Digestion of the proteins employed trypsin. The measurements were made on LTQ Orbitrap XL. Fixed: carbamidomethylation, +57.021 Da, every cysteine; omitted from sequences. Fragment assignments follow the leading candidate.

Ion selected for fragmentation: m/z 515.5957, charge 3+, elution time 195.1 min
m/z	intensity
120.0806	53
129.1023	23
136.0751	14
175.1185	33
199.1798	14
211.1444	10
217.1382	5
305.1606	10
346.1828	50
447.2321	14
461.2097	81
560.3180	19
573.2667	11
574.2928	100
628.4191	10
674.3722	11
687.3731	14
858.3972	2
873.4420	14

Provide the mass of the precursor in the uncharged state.
From (m/z − 1.00728) × 3 we get 1543.765 Da.

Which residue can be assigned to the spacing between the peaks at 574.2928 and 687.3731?
Spacing 113.0803 -> leucine or isoleucine (L/I), residue mass 113.0841.

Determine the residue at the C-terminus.
It is arginine (R).

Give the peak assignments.
y1 (175.12), y3 (346.18), y4 (461.21), y5 (574.29), y6 (687.37), y8 (873.44), b5 (573.27), b8 (858.40), a2 (217.14)

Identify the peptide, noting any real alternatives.
MLQEAVDALLDNGR - secure